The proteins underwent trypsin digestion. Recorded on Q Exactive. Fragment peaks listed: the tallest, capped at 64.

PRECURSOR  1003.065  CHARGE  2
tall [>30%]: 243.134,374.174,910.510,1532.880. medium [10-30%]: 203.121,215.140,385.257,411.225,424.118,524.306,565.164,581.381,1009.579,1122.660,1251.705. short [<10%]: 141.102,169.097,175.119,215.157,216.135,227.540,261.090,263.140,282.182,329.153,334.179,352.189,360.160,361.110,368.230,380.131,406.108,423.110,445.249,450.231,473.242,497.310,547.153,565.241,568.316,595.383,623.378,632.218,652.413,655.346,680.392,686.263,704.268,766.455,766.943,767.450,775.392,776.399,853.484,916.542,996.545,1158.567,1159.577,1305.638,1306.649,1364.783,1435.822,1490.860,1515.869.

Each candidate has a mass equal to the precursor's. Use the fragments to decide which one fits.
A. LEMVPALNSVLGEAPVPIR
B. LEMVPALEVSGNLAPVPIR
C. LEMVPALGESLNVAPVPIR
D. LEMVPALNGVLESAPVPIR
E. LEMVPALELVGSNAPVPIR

Option E, LEMVPALELVGSNAPVPIR. How many b and y ions does each candidate match? 12 for A, 13 for B, 12 for C, 12 for D and 18 for E.

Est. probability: 0.99
Peaks accounted for:
141.102,PA-CO internal
169.097,PA internal
175.119,y1
215.140,a2
243.134,b2
261.090,EM internal
282.182,PAL internal
360.160,EMV internal
368.230,y3-NH3
374.174,b3
385.257,y3
411.225,PALE internal
445.249,a4
473.242,b4
524.306,PALEL internal
581.381,y5
623.378,PALELV internal
652.413,y6
766.455,y7
766.943,y15^2+
853.484,y8
910.510,y9
996.545,b9
1009.579,y10
1122.660,y11
1251.705,y12
1364.783,y13
1435.822,y14
1515.869,y15-NH3
1532.880,y15